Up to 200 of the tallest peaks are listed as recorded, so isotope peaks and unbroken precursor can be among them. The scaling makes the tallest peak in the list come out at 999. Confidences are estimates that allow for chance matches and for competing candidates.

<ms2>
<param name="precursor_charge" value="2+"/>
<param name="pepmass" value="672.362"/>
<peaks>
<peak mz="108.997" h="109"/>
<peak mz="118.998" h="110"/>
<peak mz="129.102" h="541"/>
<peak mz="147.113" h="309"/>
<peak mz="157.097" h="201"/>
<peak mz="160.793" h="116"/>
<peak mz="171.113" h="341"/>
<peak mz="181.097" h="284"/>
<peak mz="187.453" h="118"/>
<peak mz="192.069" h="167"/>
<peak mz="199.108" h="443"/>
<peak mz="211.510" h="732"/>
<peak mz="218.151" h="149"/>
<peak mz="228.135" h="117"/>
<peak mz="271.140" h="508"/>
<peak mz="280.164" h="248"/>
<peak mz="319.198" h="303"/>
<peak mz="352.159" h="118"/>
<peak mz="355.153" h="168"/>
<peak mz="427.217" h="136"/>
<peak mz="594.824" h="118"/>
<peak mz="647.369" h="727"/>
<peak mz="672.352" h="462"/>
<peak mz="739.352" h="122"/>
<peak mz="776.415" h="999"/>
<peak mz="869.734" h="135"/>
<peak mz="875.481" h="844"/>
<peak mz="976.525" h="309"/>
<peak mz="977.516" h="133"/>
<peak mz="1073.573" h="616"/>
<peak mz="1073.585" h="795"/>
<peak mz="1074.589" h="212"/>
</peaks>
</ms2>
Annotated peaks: 147.113: y1 +K; 218.151: y2 +A; 319.198: y3 +T; 647.369: y7; 776.415: y8 +E; 875.481: y9 +V; 976.525: y10 +T; 1073.585: y11 +P; 157.097: b2 +VG; 271.140: b3 +N; 129.102: a2; 171.113: internal-PT-CO; 181.097: internal-PT-H2O; 199.108: internal-PT; 427.217: internal-PTVE; 1074.589: y11+i
Top hit: VGNPTVEGATVTAK
Match probability: 99%
Molecular formula: C57H98N16O21; Intensity explained: 66%; Backbone bonds with an ion: 9 of 13; From protein: Large ribosomal subunit protein bL21 (rplU, P26908); Position in protein: 48-61; Taxon: Bacillus subtilis; Precursor neutral mass: 1342.709 Da; Order not shown by the fragments: V1-G2, G8-V11

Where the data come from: Origin (species): Bacillus subtilis subsp. subtilis str. 168. Recorded for this sample: strain: 168. Proteins were subjected to digestion with trypsin. Analysis was carried out on Q Exactive.